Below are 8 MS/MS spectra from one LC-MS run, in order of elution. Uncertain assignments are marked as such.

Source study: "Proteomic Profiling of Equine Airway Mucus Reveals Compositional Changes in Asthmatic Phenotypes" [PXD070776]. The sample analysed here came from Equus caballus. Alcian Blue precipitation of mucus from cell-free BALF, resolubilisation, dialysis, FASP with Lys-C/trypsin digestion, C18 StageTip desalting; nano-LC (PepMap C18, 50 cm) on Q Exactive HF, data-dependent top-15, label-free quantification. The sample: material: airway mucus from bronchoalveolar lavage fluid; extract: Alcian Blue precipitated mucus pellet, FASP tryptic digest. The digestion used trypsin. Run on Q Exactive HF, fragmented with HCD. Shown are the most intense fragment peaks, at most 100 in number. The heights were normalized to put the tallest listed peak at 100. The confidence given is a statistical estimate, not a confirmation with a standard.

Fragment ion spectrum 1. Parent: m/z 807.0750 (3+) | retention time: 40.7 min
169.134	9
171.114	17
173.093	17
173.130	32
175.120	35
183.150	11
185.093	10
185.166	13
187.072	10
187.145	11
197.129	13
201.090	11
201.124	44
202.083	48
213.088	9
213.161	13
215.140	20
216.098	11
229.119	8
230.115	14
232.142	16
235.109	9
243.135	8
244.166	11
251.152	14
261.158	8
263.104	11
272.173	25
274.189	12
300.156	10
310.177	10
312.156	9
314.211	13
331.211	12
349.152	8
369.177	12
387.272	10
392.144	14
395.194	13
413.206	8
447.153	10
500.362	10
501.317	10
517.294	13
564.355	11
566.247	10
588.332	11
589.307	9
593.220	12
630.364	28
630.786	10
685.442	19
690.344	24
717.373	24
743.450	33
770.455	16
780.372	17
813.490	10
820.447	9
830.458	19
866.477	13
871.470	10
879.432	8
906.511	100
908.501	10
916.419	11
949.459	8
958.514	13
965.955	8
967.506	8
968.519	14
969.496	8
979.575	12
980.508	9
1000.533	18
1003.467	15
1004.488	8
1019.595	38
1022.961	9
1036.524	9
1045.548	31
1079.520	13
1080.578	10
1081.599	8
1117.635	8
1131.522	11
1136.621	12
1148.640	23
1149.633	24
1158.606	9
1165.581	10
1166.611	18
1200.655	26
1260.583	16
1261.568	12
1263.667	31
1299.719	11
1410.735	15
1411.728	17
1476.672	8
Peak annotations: {"175.120": "y1", "201.124": "b3(2+)", "232.142": "y2", "331.211": "y3", "517.294": "y4", "588.332": "y5", "589.307": "b5", "630.786": "b11(2+)", "690.344": "b6", "717.373": "y6", "830.458": "y7", "958.514": "y8", "1003.467": "b9", "1045.548": "y9", "1131.522": "b10", "1260.583": "b11"}
Match: RLMGMTPSEQELSQLEAWVGR with an M+1 precursor
Match confidence: 0.99
Lower-ranked matches: none

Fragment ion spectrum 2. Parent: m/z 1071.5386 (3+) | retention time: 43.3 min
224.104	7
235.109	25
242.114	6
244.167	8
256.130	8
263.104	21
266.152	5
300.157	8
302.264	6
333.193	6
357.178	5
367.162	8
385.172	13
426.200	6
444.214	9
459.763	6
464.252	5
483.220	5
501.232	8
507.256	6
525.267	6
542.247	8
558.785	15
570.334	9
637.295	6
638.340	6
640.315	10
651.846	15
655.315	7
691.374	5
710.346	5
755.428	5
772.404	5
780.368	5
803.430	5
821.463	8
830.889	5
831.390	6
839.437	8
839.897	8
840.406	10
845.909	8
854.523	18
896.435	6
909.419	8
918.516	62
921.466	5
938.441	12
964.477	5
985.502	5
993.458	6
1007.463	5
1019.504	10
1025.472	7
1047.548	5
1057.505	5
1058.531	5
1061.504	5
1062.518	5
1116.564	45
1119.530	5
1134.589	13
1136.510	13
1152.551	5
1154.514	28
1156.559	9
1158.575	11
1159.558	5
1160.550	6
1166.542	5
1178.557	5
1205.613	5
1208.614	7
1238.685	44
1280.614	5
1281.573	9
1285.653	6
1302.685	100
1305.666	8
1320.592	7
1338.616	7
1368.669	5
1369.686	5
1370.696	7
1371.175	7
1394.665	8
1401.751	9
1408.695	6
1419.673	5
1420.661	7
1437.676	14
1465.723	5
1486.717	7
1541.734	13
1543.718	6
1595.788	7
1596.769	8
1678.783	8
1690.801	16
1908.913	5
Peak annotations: {"256.130": "PTG internal", "385.172": "PASE internal", "426.200": "b5-H2O", "444.214": "b5", "459.763": "y8(2+)", "464.252": "y4", "483.220": "b6-H2O", "501.232": "b6", "507.256": "PTGPGP internal", "637.295": "b8-H2O", "651.846": "y12(2+)", "655.315": "b8", "821.463": "y7", "854.523": "y8-CH4SO", "918.516": "y8", "938.441": "b10", "1007.463": "b11-H2O", "1025.472": "b11", "1047.548": "y9", "1134.589": "y10", "1136.510": "b12-H2O", "1154.514": "b12", "1205.613": "y11", "1238.685": "y12-CH4SO", "1285.653": "y12-NH3", "1302.685": "y12", "1320.592": "b14-H2O", "1338.616": "b14", "1401.751": "y13", "1419.673": "b15-H2O", "1437.676": "b15", "1678.783": "b18-H2O"}
Match: ASSPTGPGPWSEPSVGTTLVPASEPPFIM(+15.99)AVK with an M+2 precursor
Match confidence: 0.90
Lower-ranked matches: none

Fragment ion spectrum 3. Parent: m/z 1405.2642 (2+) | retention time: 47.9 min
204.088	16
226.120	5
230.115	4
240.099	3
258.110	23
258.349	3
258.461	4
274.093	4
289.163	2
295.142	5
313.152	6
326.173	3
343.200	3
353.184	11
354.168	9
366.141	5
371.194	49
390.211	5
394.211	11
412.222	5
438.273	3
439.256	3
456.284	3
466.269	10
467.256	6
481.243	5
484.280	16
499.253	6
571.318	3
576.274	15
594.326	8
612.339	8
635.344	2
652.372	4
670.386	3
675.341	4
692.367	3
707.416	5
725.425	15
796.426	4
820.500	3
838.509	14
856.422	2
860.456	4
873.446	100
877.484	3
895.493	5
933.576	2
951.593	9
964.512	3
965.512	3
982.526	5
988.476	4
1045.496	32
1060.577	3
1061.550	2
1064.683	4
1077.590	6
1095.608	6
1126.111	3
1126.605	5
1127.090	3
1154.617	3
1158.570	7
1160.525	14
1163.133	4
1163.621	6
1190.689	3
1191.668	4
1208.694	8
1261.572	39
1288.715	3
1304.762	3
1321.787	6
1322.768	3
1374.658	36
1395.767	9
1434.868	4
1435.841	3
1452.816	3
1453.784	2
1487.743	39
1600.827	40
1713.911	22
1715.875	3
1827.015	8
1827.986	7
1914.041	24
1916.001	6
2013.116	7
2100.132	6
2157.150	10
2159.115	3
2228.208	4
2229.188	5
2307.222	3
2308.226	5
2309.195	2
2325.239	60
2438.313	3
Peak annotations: {"226.120": "PAG internal", "230.115": "a2", "240.099": "b2-H2O", "258.110": "b2", "289.163": "y2", "313.152": "PAGS internal", "343.200": "a3", "353.184": "b3-H2O", "354.168": "b3-NH3", "371.194": "b3", "390.211": "y3", "412.222": "PAGSV internal", "456.284": "a4", "466.269": "b4-H2O", "467.256": "b4-NH3", "484.280": "b4", "499.253": "PAGSVS internal", "576.274": "y5", "635.344": "b6-NH3", "652.372": "b6", "675.341": "y6", "692.367": "b7-NH3", "796.426": "b8", "856.422": "y8-NH3", "873.446": "y8", "877.484": "b9-H2O", "895.493": "b9", "964.512": "b10-H2O", "965.512": "b10-H2O M+1", "982.526": "b10", "988.476": "y9", "1045.496": "y10", "1077.590": "b11-H2O", "1095.608": "b11", "1154.617": "y23-NH3(2+)", "1160.525": "y11", "1163.133": "y23(2+)", "1190.689": "b12-H2O", "1191.668": "b12-NH3", "1208.694": "b12", "1261.572": "y12", "1304.762": "b13-NH3", "1321.787": "b13", "1374.658": "y13", "1395.767": "parent-H2O(2+)", "1434.868": "b14", "1487.743": "y14", "1600.827": "y15", "1713.911": "y16", "1914.041": "y18", "2100.132": "y20", "2157.150": "y21", "2228.208": "y22", "2307.222": "y23-H2O", "2308.226": "y23-NH3", "2325.239": "y23", "2438.313": "y24"}
Match: QELLPAGSVSLIILLTDGDPTVGETNR with an M+1 precursor
Match confidence: 0.99
Lower-ranked matches: none

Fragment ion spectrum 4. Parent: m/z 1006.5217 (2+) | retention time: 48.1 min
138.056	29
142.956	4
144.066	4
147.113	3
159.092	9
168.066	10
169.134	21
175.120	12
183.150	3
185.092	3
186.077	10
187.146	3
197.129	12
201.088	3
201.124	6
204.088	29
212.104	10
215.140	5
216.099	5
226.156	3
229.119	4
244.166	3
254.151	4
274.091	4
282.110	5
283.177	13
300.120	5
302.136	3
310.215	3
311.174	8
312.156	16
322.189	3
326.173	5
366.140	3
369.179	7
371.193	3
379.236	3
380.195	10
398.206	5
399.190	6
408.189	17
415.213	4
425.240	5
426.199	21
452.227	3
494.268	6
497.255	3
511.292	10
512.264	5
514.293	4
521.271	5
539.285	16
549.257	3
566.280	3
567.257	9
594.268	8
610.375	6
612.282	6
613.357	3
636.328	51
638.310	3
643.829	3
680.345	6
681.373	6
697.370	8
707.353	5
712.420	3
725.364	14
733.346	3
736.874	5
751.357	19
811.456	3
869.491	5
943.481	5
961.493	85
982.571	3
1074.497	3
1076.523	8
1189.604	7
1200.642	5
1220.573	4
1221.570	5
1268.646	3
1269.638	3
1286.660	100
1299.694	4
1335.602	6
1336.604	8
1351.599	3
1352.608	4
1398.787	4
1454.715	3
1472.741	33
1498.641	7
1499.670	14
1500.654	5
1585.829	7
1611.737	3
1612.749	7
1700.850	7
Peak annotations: {"159.092": "W immonium", "169.134": "PV-CO internal", "175.120": "y1", "197.129": "PV internal", "201.124": "DI-CO internal", "212.104": "b3", "229.119": "DI internal", "254.151": "GPV internal", "283.177": "a4", "311.174": "b4", "312.156": "PVD internal", "322.189": "y2", "326.173": "PLD internal", "369.179": "GPVD internal", "398.206": "a5", "408.189": "b5-H2O", "425.240": "PVDI internal", "426.199": "b5", "511.292": "a6", "521.271": "b6-H2O", "539.285": "b6", "636.328": "y5", "643.829": "y11(2+)", "697.370": "a7", "707.353": "b7-H2O", "725.364": "b7", "736.874": "y12(2+)", "751.357": "y6", "961.493": "y8", "1076.523": "y9", "1189.604": "y10", "1268.646": "y11-H2O", "1269.638": "y11-NH3", "1286.660": "y11", "1454.715": "y12-H2O", "1472.741": "y12", "1585.829": "y13", "1700.850": "y14"}
Match: GGPVDIWPLDPLN(+0.98)GAWFR with an M+1 precursor
Match confidence: 0.90
Lower-ranked matches: none

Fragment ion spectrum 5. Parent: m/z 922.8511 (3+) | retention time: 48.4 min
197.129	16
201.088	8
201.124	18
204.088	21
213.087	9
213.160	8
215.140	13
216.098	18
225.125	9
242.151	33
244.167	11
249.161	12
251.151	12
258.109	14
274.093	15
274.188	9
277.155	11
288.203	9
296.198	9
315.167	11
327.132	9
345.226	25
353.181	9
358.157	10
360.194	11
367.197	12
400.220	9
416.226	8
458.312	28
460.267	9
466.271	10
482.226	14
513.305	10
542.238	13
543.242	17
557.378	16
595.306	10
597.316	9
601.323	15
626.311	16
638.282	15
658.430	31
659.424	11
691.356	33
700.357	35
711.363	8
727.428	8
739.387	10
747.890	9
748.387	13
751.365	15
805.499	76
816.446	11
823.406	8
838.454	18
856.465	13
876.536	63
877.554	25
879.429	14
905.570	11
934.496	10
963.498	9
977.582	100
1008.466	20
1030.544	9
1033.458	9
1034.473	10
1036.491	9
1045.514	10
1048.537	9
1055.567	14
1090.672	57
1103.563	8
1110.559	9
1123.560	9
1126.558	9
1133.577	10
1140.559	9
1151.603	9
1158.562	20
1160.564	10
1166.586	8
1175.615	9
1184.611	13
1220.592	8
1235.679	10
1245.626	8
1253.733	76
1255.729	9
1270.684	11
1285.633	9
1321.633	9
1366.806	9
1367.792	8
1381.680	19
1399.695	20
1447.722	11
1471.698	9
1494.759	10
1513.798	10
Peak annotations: {"197.129": "TL-H2O internal", "201.088": "EA internal", "201.124": "TV internal", "213.160": "VI internal", "215.140": "TL internal", "216.098": "NT internal", "225.125": "b2-NH3", "242.151": "b2", "249.161": "LY-CO internal", "258.109": "QE internal", "277.155": "LY internal", "288.203": "y2", "345.226": "y3", "400.220": "b4", "458.312": "y4", "513.305": "b5", "557.378": "y5", "658.430": "y6", "727.428": "b7", "805.499": "y7", "838.454": "b8-H2O", "856.465": "b8", "876.536": "y8", "977.582": "y9", "1055.567": "b10", "1090.672": "y10", "1166.586": "b11-H2O", "1184.611": "b11", "1253.733": "y11", "1366.806": "y12", "1381.680": "b13-H2O", "1399.695": "b13", "1494.759": "b14-H2O"}
Match: LQGTLLTEAQENTLYLTAFTVIGIR with an M+1 precursor
Match confidence: 0.99
Lower-ranked matches: none

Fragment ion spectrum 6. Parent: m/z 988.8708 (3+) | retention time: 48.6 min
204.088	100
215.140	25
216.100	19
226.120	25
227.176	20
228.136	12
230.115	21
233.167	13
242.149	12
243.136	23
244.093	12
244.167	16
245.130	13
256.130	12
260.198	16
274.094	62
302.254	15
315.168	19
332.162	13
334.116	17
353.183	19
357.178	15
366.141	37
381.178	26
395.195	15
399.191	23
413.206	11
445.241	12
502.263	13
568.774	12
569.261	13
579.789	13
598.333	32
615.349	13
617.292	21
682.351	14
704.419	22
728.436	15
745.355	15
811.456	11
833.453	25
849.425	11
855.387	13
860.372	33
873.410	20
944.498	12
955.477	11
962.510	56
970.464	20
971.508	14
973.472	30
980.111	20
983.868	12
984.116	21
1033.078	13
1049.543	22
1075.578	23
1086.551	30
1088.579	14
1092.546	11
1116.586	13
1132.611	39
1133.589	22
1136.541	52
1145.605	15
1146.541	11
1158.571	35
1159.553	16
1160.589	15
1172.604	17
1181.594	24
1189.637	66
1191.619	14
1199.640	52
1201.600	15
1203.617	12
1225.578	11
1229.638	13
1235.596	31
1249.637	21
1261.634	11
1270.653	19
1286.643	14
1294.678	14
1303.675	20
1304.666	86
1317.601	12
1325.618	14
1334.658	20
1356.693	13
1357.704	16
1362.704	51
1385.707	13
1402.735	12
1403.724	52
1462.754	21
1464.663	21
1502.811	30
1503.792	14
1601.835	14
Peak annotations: {"227.176": "b2", "228.136": "GGI internal", "260.198": "y2", "357.178": "LDQ internal", "598.333": "b5-NH3", "615.349": "b5", "617.292": "PQYLD internal", "704.419": "y6", "728.436": "b6", "745.355": "PQYLDQ internal", "833.453": "y7", "944.498": "y8-H2O", "962.510": "y8", "971.508": "b8", "1075.578": "y9", "1086.551": "b9", "1132.611": "y10", "1172.604": "y11-NH3", "1189.637": "y11", "1199.640": "b10", "1286.643": "y12-H2O", "1304.666": "y12", "1362.704": "b11", "1385.707": "y13-H2O", "1403.724": "y13", "1502.811": "y14", "1601.835": "y15"}
Match: LLPQYLDQDLYVVVN(+0.98)GGIEETTELLK with an M+1 precursor
Match confidence: 0.85
Lower-ranked matches: another sequence or form (confidence 0.15)

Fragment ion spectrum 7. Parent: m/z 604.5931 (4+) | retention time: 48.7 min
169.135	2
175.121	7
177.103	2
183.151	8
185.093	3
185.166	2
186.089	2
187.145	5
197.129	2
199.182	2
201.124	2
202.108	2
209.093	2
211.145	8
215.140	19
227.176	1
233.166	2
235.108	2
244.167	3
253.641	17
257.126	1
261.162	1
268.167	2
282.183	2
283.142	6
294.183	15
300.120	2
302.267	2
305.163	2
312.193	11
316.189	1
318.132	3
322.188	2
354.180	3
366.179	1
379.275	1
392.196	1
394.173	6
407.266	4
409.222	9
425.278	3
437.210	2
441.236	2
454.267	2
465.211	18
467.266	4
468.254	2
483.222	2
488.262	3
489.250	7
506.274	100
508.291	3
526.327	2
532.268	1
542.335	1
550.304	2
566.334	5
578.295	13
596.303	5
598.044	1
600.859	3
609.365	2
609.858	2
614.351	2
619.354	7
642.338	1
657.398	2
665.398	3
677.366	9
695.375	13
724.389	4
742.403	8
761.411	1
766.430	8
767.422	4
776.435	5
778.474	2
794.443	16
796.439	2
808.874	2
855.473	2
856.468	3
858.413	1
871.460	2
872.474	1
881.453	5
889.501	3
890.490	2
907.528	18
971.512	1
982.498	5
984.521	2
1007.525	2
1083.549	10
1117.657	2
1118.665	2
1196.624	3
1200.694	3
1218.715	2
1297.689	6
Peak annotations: {"175.121": "y1", "183.151": "LP-CO internal", "185.093": "PS internal", "186.089": "GQ internal", "187.145": "LT-CO internal", "197.129": "LT-H2O internal", "209.093": "b2-H2O", "211.145": "LP internal", "215.140": "LT internal", "233.166": "FI-CO internal", "235.108": "SF internal", "253.641": "y4(2+)", "257.126": "GQA internal", "261.162": "FI internal", "283.142": "PGQ internal", "294.183": "PLT-H2O internal", "300.120": "TTD-H2O internal", "305.163": "y2-NH3", "312.193": "PLT internal", "316.189": "TIT internal", "318.132": "TTD internal", "322.188": "y2", "354.180": "PGQA internal", "392.196": "y3-NH3", "394.173": "b4-H2O", "409.222": "y3", "425.278": "LPLT internal", "441.236": "y7(2+)", "465.211": "b5-H2O", "467.266": "PGQAL internal", "483.222": "b5", "488.262": "y4-H2O", "489.250": "y4-NH3", "506.274": "y4", "526.327": "PLTIT internal", "566.334": "PGQALV internal", "578.295": "b6-H2O", "596.303": "b6", "619.354": "y5", "677.366": "b7-H2O", "695.375": "b7", "766.430": "y6", "776.435": "b8-H2O", "794.443": "b8", "881.453": "y7", "890.490": "b9-NH3", "907.528": "b9", "982.498": "y8", "1083.549": "y9", "1117.657": "b11", "1118.665": "b11 M+1", "1196.624": "y10", "1200.694": "b12-H2O", "1218.715": "b12", "1297.689": "y11"}
Match: EPGQALVVLPLTITTDFIPSFR with an M+1 precursor
Match confidence: 0.99
Lower-ranked matches: none

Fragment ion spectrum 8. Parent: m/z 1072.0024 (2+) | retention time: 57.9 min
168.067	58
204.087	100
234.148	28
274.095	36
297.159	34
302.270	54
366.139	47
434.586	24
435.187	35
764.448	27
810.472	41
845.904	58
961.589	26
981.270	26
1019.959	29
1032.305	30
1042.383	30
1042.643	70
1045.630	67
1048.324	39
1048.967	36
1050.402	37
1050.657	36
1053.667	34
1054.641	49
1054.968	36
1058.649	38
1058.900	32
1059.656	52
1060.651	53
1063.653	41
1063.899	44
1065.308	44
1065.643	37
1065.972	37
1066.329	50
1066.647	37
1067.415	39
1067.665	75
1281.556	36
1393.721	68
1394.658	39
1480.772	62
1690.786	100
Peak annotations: {"234.148": "y2", "435.187": "b4-H2O", "845.904": "y15(2+)", "1281.556": "y11", "1394.658": "y12", "1690.786": "y15"}
Match: YSTTPAQLDSDGSYFLYSK
Match confidence: 0.55
Lower-ranked matches: another sequence or form (confidence 0.45)